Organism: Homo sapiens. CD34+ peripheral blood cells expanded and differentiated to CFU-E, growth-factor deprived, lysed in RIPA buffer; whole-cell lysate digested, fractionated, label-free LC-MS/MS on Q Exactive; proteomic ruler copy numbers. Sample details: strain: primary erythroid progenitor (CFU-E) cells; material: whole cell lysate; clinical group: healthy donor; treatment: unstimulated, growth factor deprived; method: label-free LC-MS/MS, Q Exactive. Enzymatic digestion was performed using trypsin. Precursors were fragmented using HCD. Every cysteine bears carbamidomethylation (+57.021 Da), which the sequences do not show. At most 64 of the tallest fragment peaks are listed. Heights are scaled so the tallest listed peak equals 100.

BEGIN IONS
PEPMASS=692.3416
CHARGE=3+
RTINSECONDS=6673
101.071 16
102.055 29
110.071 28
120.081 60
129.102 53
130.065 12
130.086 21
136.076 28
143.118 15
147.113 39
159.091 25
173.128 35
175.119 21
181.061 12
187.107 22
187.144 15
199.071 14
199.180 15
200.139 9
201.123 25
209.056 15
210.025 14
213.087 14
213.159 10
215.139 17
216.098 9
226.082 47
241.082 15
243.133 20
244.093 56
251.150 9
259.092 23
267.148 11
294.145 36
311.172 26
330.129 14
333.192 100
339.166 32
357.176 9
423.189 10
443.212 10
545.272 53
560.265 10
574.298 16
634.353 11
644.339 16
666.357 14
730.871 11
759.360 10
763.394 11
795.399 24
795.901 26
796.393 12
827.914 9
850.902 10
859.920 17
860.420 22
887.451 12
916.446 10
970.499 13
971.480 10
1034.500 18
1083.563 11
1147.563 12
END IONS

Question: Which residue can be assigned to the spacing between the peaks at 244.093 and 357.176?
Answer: The spacing of 113.083 matches leucine or isoleucine (L/I), whose residue mass is 113.084.

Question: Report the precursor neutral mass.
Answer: M = (m/z − 1.00728) × 3 = 2074.003 Da.

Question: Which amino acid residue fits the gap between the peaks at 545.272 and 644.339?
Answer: The difference is 99.067, which corresponds to valine (V), residue mass 99.068.

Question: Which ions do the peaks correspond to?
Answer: {"333.19": "y2", "244.09": "b2", "545.27": "y4", "129.10": "y1-H2O", "226.08": "b2-H2O", "147.11": "y1", "339.17": "b3-H2O", "102.06": "a1", "795.90": "y13++ 13C", "159.09": "Imm-W", "795.40": "y13++", "259.09": "int(EE)", "860.42": "y14++ 13C", "130.09": "y1-NH3", "243.13": "int(LE)", "1034.50": "y8", "859.92": "y14++", "215.14": "int(LE-CO)", "644.34": "y5", "574.30": "y9++", "241.08": "int(EE-H2O)", "666.36": "y11++", "213.09": "int(PD)", "330.13": "int(EEA)", "970.50": "y8-CH4SO", "1147.56": "y9", "887.45": "y7", "634.35": "y11-CH4SO++", "763.39": "y13-CH4SO++", "730.87": "y12++", "850.90": "y14-H2O++", "759.36": "y6", "443.21": "int(EEAI)", "916.45": "y15++", "827.91": "y14-CH4SO++", "357.18": "b3", "216.10": "a2"}

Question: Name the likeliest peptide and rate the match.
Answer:
* ENLEEEAIIM(+15.99)KDVPDWK, probability 99%

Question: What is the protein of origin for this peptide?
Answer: NADH dehydrogenase [ubiquinone] 1 alpha subcomplex subunit 13 (NDUFA13, Q9P0J0), residues 89 to 105.

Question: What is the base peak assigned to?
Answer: The peak at m/z 333.192 is assigned to y2, which represents the last 2 residues (WK), charge 1+.

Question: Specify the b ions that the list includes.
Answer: b2 and b3.